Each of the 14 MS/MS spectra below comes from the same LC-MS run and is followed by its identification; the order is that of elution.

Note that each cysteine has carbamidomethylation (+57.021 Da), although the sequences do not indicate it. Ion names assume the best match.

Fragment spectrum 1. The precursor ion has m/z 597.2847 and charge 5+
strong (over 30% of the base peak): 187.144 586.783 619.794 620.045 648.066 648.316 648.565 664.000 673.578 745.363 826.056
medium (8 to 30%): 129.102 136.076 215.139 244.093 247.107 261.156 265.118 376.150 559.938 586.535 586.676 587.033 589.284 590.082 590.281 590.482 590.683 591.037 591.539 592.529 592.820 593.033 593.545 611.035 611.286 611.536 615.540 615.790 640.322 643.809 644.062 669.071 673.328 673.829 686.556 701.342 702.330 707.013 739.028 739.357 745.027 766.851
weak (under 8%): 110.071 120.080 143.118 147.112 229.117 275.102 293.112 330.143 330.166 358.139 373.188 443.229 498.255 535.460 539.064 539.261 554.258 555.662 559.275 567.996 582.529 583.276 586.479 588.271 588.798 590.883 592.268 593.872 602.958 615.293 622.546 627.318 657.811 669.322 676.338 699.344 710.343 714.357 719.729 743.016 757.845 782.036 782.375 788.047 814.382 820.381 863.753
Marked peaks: 147.112 -> y1 | 261.156 -> y2 | 559.938 -> y14^3+ | 640.322 -> y16^3+ | 664.000 -> y17^3+ | 707.013 -> y18^3+ | 745.027 -> y19^3+ | 826.056 -> y21^3+ | 863.753 -> y22^3+ | 293.112 -> b2 | 129.102 -> y1-H2O | 498.255 -> y9-H2O^2+ | 619.794 -> y11-NH3^2+ | 275.102 -> b2-H2O | 376.150 -> b3-H2O | 265.118 -> a2 | 593.872 -> p-NH3^5+ | 330.143 -> int. QNS | 330.166 -> int. TLD | 358.139 -> int. DQN | 110.071 -> immonium H | 136.076 -> immonium Y | 745.363 -> y19^3+ iso1
Sequence: EYTLDQNEALQHREQNSSHAQLENK
Confidence: 90%
Intensity explained: 27%
Stretches of unproven order: E1-Y2, D5-Q6, L10-Q11, H12-E23

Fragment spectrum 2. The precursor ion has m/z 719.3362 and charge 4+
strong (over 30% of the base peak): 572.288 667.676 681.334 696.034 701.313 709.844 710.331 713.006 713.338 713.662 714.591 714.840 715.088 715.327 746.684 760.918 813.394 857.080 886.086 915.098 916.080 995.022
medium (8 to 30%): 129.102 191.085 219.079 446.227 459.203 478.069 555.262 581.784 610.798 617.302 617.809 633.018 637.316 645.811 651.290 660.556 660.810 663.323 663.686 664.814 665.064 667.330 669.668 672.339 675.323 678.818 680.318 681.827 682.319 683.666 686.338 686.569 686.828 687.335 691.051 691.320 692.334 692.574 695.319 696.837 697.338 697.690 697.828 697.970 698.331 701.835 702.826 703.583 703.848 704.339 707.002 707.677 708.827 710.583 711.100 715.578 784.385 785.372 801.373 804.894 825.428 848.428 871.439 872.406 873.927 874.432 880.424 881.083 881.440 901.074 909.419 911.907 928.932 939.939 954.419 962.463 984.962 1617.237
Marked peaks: 669.668 -> y17^3+ | 746.684 -> y19^3+ | 784.385 -> y20^3+ | 813.394 -> y21^3+ | 857.080 -> y22^3+ | 886.086 -> y23^3+ | 664.814 -> y23^4+ | 915.098 -> y24^3+ | 219.079 -> b2 | 610.798 -> y11-NH3^2+ | 709.844 -> y13-NH3^2+ | 191.085 -> a2 | 714.840 -> p-H2O^4+ | 572.288 -> int. WQEK | 665.064 -> y23^4+ iso1 | 715.088 -> p-H2O^4+ iso1
Sequence: MSSMSLCAWQEKTPHSRPQSSPADR
Confidence: 90%
Intensity explained: 27%
Stretches of unproven order: C7-A8, W9-R25

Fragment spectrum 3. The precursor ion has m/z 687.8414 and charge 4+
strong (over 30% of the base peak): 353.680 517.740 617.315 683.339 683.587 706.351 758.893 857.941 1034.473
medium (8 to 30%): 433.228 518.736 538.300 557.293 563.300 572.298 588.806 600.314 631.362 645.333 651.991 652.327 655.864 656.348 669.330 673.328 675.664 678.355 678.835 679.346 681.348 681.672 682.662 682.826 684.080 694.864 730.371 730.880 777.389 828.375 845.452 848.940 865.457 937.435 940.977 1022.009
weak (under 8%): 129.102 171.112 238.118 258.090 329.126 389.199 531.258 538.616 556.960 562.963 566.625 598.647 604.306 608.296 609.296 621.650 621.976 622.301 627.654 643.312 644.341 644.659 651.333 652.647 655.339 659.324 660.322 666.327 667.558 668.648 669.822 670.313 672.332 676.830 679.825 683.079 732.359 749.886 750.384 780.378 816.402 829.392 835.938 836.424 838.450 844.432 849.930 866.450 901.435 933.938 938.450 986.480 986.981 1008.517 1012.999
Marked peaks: 609.296 -> y5 | 706.351 -> y6 | 353.680 -> y6^2+ | 777.389 -> y7 | 389.199 -> y7^2+ | 1034.473 -> y9 | 517.740 -> y9^2+ | 865.457 -> b8 | 433.228 -> b8^2+ | 538.300 -> b10^2+ | 694.864 -> b13^2+ | 730.371 -> b14^2+ | 758.893 -> b15^2+ | 538.616 -> b16^3+ | 857.941 -> b17^2+ | 572.298 -> b17^3+ | 986.480 -> b19^2+ | 1022.009 -> b20^2+ | 681.672 -> b20^3+ | 828.375 -> y16-H2O^2+ | 933.938 -> y18-NH3^2+ | 749.886 -> b15-H2O^2+ | 750.384 -> b15-NH3^2+ | 848.940 -> b17-H2O^2+ | 1012.999 -> b20-H2O^2+ | 129.102 -> a2 | 683.339 -> p-H2O^4+ | 683.587 -> p-NH3^4+ | 258.090 -> int. PC | 329.126 -> int. PCA | 986.981 -> b19^2+ iso1
Sequence: VGNSKEHLPLPSEAGPTPCAPASFER
Confidence: 90%
Intensity explained: 56%
Stretches of unproven order: V1-L8, P9-L10, P11-E13, P18-C19, A22-R26

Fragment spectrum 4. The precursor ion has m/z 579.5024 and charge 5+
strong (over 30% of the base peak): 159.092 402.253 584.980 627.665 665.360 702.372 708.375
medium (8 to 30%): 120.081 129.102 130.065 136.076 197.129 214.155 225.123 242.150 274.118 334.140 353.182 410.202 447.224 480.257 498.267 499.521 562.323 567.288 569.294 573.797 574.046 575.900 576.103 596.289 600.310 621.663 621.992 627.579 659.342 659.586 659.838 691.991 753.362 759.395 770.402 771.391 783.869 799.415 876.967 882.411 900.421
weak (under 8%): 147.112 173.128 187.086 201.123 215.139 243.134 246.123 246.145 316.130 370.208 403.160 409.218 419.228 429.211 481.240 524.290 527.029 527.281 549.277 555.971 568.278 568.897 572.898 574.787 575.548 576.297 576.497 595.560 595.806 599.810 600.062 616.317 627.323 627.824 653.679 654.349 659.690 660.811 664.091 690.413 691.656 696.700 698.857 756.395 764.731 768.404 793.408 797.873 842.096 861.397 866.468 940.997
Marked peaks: 147.112 -> y1 | 562.323 -> y5 | 690.413 -> y6 | 402.253 -> y7^2+ | 524.290 -> y9^2+ | 698.857 -> y12^2+ | 555.971 -> y14^3+ | 876.967 -> y15^2+ | 584.980 -> y15^3+ | 940.997 -> y16^2+ | 627.665 -> y16^3+ | 665.360 -> y17^3+ | 708.375 -> y18^3+ | 770.402 -> y19^3+ | 799.415 -> y20^3+ | 842.096 -> y22^3+ | 242.150 -> b2 | 370.208 -> b3 | 498.267 -> b5 | 900.421 -> b8 | 616.317 -> b16^3+ | 129.102 -> y1-H2O | 225.123 -> b2-NH3 | 353.182 -> b3-NH3 | 409.218 -> b4-H2O | 410.202 -> b4-NH3 | 480.257 -> b5-H2O | 481.240 -> b5-NH3 | 567.288 -> b6-H2O | 568.278 -> b6-NH3 | 753.362 -> b7-H2O | 882.411 -> b8-H2O | 214.155 -> a2 | 575.900 -> p-H2O^5+ | 576.103 -> p-NH3^5+ | 173.128 -> int. SL-CO | 201.123 -> int. SL | 215.139 -> int. EL-CO | 243.134 -> int. EL | 246.123 -> int. SW-CO | 274.118 -> int. SW | 316.130 -> int. WE | 403.160 -> int. SWE | 429.211 -> int. WEL | 159.092 -> immonium W
Sequence: QLQGASWELQSLRPHDEDIKTTNVK
Confidence: 99%
Intensity explained: 61%
Stretches of unproven order: Q1-L2, G4-A5, L12-R13, P14-D16, E17-D18, T21-V24

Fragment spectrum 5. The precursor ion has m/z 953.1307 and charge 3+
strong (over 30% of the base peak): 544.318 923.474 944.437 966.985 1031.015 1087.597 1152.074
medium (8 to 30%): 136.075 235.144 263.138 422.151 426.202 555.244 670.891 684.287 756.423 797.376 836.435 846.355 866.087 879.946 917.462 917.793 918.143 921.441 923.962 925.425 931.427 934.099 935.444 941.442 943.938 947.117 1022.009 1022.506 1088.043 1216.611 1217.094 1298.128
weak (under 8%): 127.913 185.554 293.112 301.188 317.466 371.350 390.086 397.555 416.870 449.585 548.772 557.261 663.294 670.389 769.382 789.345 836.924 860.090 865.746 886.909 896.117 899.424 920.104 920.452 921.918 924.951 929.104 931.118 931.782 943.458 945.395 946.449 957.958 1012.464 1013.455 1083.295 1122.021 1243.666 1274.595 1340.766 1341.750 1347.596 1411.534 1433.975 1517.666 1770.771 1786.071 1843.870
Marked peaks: 544.318 -> y10^2+ | 1340.766 -> y13 | 670.891 -> y13^2+ | 756.423 -> y15^2+ | 836.435 -> y16^2+ | 879.946 -> y17^2+ | 923.474 -> y18^2+ | 966.985 -> y19^2+ | 1031.015 -> y20^2+ | 1152.074 -> y22^2+ | 1216.611 -> y23^2+ | 1298.128 -> y24^2+ | 920.104 -> y25^3+ | 263.138 -> b2 | 426.202 -> b3 | 555.244 -> b4 | 684.287 -> b5 | 797.376 -> b6 | 925.425 -> b7 | 1012.464 -> b8 | 1770.771 -> b16 | 1022.009 -> y20-H2O^2+ | 1022.506 -> y20-NH3^2+ | 235.144 -> a2 | 769.382 -> a6 | 947.117 -> p-H2O^3+ | 293.112 -> int. YE | 136.075 -> immonium Y
Sequence: VYYEELQSSSCGNPGVPPKGVLYGTR
Confidence: 90%
Intensity explained: 54%
Stretches of unproven order: G12-N13, P14-V16, P17-R26

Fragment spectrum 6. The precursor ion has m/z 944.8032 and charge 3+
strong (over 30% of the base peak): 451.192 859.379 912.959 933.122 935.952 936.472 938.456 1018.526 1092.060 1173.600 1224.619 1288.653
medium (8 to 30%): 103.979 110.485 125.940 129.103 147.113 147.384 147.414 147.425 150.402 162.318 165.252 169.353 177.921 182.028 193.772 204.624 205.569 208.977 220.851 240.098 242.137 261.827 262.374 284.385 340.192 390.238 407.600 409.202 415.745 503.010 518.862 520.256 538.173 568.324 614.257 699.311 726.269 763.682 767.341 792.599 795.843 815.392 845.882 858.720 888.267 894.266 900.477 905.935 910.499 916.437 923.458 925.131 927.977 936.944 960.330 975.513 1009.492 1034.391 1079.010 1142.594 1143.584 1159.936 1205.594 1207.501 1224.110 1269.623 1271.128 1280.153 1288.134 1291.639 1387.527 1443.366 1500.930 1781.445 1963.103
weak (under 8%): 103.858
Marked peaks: 147.113 -> y1 | 936.472 -> y9 | 910.499 -> y17^2+ | 1018.526 -> y19^2+ | 1092.060 -> y20^2+ | 1173.600 -> y21^2+ | 1224.110 -> y22^2+ | 1288.134 -> y23^2+ | 129.103 -> y1-H2O | 240.098 -> b2-H2O | 1291.639 -> b23-NH3^2+ | 1224.619 -> y22^2+ iso1
Sequence: EQQTYFSESEIVVISRPDSSSTKSK
Confidence: 90%
Intensity explained: 25%
Stretches of unproven order: E1-Q2, S7-E8, S9-R16, P17-S24

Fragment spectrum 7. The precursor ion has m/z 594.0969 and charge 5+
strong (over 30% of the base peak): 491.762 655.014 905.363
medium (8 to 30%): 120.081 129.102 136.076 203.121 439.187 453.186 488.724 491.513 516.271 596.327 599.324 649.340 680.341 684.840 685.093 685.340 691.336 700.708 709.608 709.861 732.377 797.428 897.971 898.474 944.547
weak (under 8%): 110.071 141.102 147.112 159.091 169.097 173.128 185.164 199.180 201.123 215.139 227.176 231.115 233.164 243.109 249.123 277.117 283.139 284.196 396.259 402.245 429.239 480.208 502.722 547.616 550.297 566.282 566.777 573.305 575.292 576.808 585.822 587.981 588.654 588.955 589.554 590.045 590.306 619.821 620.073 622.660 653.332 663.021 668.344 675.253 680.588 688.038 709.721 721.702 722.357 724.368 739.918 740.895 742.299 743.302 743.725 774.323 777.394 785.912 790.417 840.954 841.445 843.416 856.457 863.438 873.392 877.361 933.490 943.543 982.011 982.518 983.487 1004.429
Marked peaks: 402.245 -> y3 | 596.327 -> y5 | 983.487 -> y8 | 740.895 -> y12^2+ | 797.428 -> y13^2+ | 840.954 -> y14^2+ | 897.971 -> y15^2+ | 933.490 -> y16^2+ | 622.660 -> y16^3+ | 982.011 -> y17^2+ | 655.014 -> y17^3+ | 688.038 -> y18^3+ | 231.115 -> b2 | 742.299 -> b6 | 905.363 -> b7 | 453.186 -> b7^2+ | 1004.429 -> b8 | 502.722 -> b8^2+ | 668.344 -> y11-NH3^2+ | 732.377 -> y12-NH3^2+ | 203.121 -> a2 | 283.139 -> int. PAN | 110.071 -> immonium H | 136.076 -> immonium Y | 159.091 -> immonium W | 898.474 -> y15^2+ iso1 | 982.518 -> y17^2+ iso1
Sequence: MVEMHNYVPANSLQQKLSNWGHLNR
Confidence: 99%
Intensity explained: 36%
Stretches of unproven order: M1-V2, E3-N6, Q14-L17, S18-W20, G21-H22, L23-R25

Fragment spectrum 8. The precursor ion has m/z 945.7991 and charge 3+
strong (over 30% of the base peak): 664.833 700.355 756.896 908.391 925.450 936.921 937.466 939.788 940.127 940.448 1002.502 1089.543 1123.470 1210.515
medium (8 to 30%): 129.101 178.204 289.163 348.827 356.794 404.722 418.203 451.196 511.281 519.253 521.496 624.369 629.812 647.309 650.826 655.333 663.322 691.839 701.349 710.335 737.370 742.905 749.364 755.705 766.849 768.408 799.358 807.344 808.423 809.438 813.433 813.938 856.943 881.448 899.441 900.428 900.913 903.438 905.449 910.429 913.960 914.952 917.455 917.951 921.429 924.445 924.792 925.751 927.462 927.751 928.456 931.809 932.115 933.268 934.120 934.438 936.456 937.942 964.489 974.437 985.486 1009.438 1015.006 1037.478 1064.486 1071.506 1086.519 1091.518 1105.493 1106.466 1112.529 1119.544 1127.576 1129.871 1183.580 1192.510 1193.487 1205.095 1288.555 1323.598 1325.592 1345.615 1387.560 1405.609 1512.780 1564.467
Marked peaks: 289.163 -> y2 | 418.203 -> y3 | 519.253 -> y4 | 647.309 -> y5 | 807.344 -> y6 | 908.391 -> y7 | 1009.438 -> y8 | 1123.470 -> y9 | 1210.515 -> y10 | 1323.598 -> y11 | 917.455 -> y17^2+ | 903.438 -> b8 | 1002.502 -> b9 | 1089.543 -> b10 | 664.833 -> b13^2+ | 700.355 -> b14^2+ | 1512.780 -> b15 | 756.896 -> b15^2+ | 813.433 -> b16^2+ | 856.943 -> b17^2+ | 913.960 -> b18^2+ | 964.489 -> b19^2+ | 1015.006 -> b20^2+ | 1106.466 -> y9-NH3 | 1192.510 -> y10-H2O | 1193.487 -> y10-NH3 | 710.335 -> y12-NH3^2+ | 985.486 -> b9-NH3 | 1071.506 -> b10-H2O | 691.839 -> b14-NH3^2+ | 905.449 -> b18-NH3^2+ | 1086.519 -> b21-NH3^2+ | 939.788 -> p-H2O^3+ | 940.127 -> p-NH3^3+ | 813.938 -> b16^2+ iso1 | 917.951 -> y17^2+ iso1
Sequence: SMNNSKQLVSPAAALLSNTTCQTENR
Confidence: 99%
Intensity explained: 50%
Stretches of unproven order: S1-L8, P11-A13, N25-R26

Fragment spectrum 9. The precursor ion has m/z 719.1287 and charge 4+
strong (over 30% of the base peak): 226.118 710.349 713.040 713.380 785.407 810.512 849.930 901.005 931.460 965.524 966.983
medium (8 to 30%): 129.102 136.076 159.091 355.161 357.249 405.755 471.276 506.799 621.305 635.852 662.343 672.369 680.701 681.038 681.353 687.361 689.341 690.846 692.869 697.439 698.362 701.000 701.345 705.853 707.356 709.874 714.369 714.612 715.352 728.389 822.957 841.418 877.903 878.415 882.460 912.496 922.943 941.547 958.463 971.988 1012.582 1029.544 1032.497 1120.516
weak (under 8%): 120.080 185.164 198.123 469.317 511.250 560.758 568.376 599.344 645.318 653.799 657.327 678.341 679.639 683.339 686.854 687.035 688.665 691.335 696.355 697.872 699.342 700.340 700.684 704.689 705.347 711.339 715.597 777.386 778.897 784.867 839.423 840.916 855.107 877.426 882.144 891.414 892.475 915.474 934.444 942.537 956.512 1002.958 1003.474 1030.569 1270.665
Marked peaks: 357.249 -> y3 | 1270.665 -> y11 | 635.852 -> y11^2+ | 692.869 -> y12^2+ | 728.389 -> y13^2+ | 785.407 -> y14^2+ | 849.930 -> y15^2+ | 931.460 -> y16^2+ | 621.305 -> y16^3+ | 966.983 -> y17^2+ | 1032.497 -> y18^2+ | 688.665 -> y18^3+ | 469.317 -> b5 | 568.376 -> b6 | 810.512 -> b8 | 405.755 -> b8^2+ | 941.547 -> b9 | 471.276 -> b9^2+ | 1012.582 -> b10 | 506.799 -> b10^2+ | 709.874 -> b13^2+ | 915.474 -> b17^2+ | 129.102 -> y1-H2O | 840.916 -> y15-H2O^2+ | 841.418 -> y15-NH3^2+ | 922.943 -> y16-NH3^2+ | 958.463 -> y17-NH3^2+ | 120.080 -> b3-H2O^2+ | 701.345 -> b13-NH3^2+ | 714.612 -> p-H2O^4+ | 136.076 -> immonium Y
Sequence: AGKVIVELMAYENANPECQSAIKPLK
Confidence: 90%
Intensity explained: 39%
Stretches of unproven order: A1-I5, E7-L8, P16-E17, C18-K23, P24-K26

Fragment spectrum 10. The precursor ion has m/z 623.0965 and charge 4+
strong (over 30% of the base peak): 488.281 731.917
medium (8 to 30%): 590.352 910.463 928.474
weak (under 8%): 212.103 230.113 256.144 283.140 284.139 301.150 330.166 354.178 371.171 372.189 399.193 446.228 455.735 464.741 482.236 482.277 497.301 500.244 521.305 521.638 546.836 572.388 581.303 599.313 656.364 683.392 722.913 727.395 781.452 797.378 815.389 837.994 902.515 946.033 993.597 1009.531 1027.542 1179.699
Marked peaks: 572.388 -> y5 | 993.597 -> y10 | 497.301 -> y10^2+ | 546.836 -> y11^2+ | 1179.699 -> y12 | 590.352 -> y12^2+ | 683.392 -> y13^2+ | 731.917 -> y14^2+ | 488.281 -> y14^3+ | 781.452 -> y15^2+ | 521.305 -> y15^3+ | 837.994 -> y16^2+ | 902.515 -> y17^2+ | 946.033 -> y18^2+ | 230.113 -> b3 | 301.150 -> b4 | 372.189 -> b5 | 500.244 -> b7 | 599.313 -> b8 | 815.389 -> b10 | 928.474 -> b11 | 1027.542 -> b12 | 722.913 -> y14-H2O^2+ | 212.103 -> b3-H2O | 283.140 -> b4-H2O | 354.178 -> b5-H2O | 482.236 -> b7-H2O | 581.303 -> b8-H2O | 797.378 -> b10-H2O | 910.463 -> b11-H2O | 1009.531 -> b12-H2O | 256.144 -> int. PW-CO | 284.139 -> int. PW | 330.166 -> int. SEL | 371.171 -> int. PWS | 521.638 -> y15^3+ iso1
Sequence: AGTAAGAVSELVPWSVGAGHVVAKVR
Confidence: 99%
Intensity explained: 96%
Stretches of unproven order: A1-T3, G6-A7, G17-V21, V22-R26

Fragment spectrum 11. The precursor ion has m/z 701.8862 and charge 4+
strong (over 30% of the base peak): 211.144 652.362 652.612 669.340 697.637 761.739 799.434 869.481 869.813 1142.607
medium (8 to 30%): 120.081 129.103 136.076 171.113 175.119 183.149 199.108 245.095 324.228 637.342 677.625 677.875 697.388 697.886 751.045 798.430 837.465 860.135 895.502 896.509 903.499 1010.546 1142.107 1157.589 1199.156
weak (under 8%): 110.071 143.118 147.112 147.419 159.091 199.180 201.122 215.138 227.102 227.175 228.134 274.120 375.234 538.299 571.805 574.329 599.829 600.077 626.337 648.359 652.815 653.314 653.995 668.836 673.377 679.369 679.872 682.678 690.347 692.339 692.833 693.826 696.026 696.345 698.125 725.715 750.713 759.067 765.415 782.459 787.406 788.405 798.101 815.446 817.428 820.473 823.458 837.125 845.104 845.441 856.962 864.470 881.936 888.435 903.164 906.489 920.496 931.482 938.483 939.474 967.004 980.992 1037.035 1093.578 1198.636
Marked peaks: 175.119 -> y1 | 375.234 -> y3 | 626.337 -> y5 | 653.995 -> y17^3+ | 1037.035 -> y18^2+ | 1093.578 -> y19^2+ | 1142.107 -> y20^2+ | 761.739 -> y20^3+ | 1198.636 -> y21^2+ | 799.434 -> y21^3+ | 837.125 -> y22^3+ | 869.481 -> y23^3+ | 652.362 -> y23^4+ | 903.164 -> y24^3+ | 677.625 -> y24^4+ | 199.108 -> b2 | 171.113 -> a2 | 697.388 -> p-H2O^4+ | 697.637 -> p-NH3^4+ | 324.228 -> int. PIL | 110.071 -> immonium H | 136.076 -> immonium Y | 652.612 -> y23^4+ iso1 | 677.875 -> y24^4+ iso1 | 697.886 -> p-NH3^4+ iso1 | 837.465 -> y22^3+ iso1 | 869.813 -> y23^3+ iso1 | 903.499 -> y24^3+ iso1 | 1142.607 -> y20^2+ iso1
Sequence: PTPILPLIYIRENVSACAGLHNSIR
Confidence: 90%
Intensity explained: 59%
Stretches of unproven order: Y9-L20, H21-N22, S23-I24

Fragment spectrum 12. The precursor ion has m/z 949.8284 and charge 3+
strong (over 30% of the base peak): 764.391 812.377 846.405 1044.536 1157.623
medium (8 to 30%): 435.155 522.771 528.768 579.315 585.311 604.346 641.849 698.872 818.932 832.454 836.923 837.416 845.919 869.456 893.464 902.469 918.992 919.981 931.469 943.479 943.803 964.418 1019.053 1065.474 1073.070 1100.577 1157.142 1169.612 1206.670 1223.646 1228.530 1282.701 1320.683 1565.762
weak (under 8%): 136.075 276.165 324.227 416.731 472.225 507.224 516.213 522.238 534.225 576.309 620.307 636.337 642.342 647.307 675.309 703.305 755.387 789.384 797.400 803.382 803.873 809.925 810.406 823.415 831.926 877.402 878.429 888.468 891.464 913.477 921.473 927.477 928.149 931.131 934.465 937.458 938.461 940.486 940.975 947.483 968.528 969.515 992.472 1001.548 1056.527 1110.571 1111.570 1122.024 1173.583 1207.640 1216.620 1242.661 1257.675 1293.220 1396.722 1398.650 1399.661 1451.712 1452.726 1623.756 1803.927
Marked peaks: 579.315 -> y5 | 636.337 -> y6 | 832.454 -> y8 | 416.731 -> y8^2+ | 947.483 -> y9 | 1044.536 -> y10 | 522.771 -> y10^2+ | 1157.623 -> y11 | 1320.683 -> y12 | 1451.712 -> y13 | 1565.762 -> y14 | 1001.548 -> y18^2+ | 1216.620 -> y23^2+ | 472.225 -> b9^2+ | 1056.527 -> b10 | 528.768 -> b10^2+ | 1169.612 -> b11 | 585.311 -> b11^2+ | 1282.701 -> b12 | 641.849 -> b12^2+ | 1396.722 -> b13 | 698.872 -> b13^2+ | 764.391 -> b14^2+ | 845.919 -> b15^2+ | 1803.927 -> b16 | 902.469 -> b16^2+ | 1100.577 -> y20-NH3^2+ | 1207.640 -> y23-H2O^2+ | 576.309 -> b11-H2O^2+ | 755.387 -> b14-H2O^2+ | 836.923 -> b15-H2O^2+ | 837.416 -> b15-NH3^2+ | 893.464 -> b16-H2O^2+ | 324.227 -> int. PLL | 522.238 -> int. INMY | 136.075 -> immonium Y | 1452.726 -> y13 iso1
Sequence: MRQSGASQPLLINMYLPDPVGDGLFK
Confidence: 90%
Intensity explained: 49%
Stretches of unproven order: M1-Q3, S4-Q8, P19-V20, D22-K26

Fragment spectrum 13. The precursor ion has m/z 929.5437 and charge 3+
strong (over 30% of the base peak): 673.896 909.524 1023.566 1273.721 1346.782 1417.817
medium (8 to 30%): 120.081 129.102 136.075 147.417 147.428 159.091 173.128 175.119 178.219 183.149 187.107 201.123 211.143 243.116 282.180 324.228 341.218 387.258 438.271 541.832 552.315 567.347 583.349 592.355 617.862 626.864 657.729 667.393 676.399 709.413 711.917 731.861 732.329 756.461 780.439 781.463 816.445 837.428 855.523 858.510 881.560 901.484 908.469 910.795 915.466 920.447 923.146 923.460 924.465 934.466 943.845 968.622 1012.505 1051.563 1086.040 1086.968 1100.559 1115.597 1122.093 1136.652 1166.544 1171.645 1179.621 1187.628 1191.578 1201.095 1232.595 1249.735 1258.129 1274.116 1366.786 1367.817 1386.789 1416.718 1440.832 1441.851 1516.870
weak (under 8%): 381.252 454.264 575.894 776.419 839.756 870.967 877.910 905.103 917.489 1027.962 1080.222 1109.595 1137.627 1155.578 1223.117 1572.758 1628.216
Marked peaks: 175.119 -> y1 | 552.315 -> y4 | 909.524 -> y7 | 1023.566 -> y8 | 1136.652 -> y9 | 1249.735 -> y10 | 1346.782 -> y11 | 673.896 -> y11^2+ | 1417.817 -> y12 | 709.413 -> y12^2+ | 1516.870 -> y13 | 201.123 -> b2 | 756.461 -> b8 | 855.523 -> b9 | 968.622 -> b10 | 541.832 -> b11^2+ | 592.355 -> b12^2+ | 1440.832 -> b15 | 901.484 -> y16-NH3^2+ | 583.349 -> b12-H2O^2+ | 626.864 -> b13-H2O^2+ | 676.399 -> b14-H2O^2+ | 711.917 -> b15-H2O^2+ | 173.128 -> a2 | 183.149 -> int. PL-CO | 187.107 -> int. SV | 211.143 -> int. PL | 282.180 -> int. APL | 324.228 -> int. PLL | 341.218 -> int. LLN | 381.252 -> int. VAPL | 438.271 -> int. PLLN | 120.081 -> immonium F | 136.075 -> immonium Y
Sequence: VTLSKGVAVLNTSVAPLLNPFIYTLR
Confidence: 99%
Intensity explained: 47%
Stretches of unproven order: V1-T2, L3-A8, P20-I22, Y23-L25

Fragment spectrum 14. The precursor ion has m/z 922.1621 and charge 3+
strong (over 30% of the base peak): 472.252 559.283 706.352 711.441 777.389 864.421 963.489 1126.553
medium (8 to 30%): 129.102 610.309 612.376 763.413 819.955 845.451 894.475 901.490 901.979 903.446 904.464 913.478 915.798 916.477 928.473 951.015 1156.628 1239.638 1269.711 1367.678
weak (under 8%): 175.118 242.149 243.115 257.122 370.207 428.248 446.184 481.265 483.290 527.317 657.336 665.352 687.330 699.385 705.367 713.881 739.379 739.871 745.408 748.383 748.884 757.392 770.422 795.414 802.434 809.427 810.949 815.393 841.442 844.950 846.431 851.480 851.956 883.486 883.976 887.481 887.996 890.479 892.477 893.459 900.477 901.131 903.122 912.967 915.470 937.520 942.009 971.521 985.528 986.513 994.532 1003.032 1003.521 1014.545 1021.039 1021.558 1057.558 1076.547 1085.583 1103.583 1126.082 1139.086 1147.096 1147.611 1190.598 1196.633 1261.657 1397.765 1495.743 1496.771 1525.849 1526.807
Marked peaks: 175.118 -> y1 | 472.252 -> y4 | 559.283 -> y5 | 706.352 -> y6 | 777.389 -> y7 | 864.421 -> y8 | 963.489 -> y9 | 1126.553 -> y10 | 1239.638 -> y11 | 1495.743 -> y13 | 748.383 -> y13^2+ | 428.248 -> b4 | 612.376 -> b6 | 711.441 -> b7 | 1014.545 -> b10 | 1085.583 -> b11 | 1156.628 -> b12 | 1269.711 -> b13 | 1397.765 -> b14 | 699.385 -> b14^2+ | 763.413 -> b15^2+ | 819.955 -> b16^2+ | 901.490 -> b17^2+ | 951.015 -> b18^2+ | 994.532 -> b19^2+ | 1103.583 -> b21^2+ | 1147.096 -> b22^2+ | 739.379 -> y13-H2O^2+ | 739.871 -> y13-NH3^2+ | 810.949 -> b16-H2O^2+ | 892.477 -> b17-H2O^2+ | 942.009 -> b18-H2O^2+ | 985.528 -> b19-H2O^2+ | 916.477 -> p-NH3^3+ | 242.149 -> int. LQ | 370.207 -> int. LQQ | 483.290 -> int. LQQL | 748.884 -> y13^2+ iso1
Sequence: ALKDALVSTDAALQQLYVSAFSPAER
Confidence: 90%
Intensity explained: 67%
Stretches of unproven order: A1-D4, A5-L6, S8-D10, P23-E25

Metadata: MS/MS fragmentation: HCD. Sample: chemically synthesised peptides.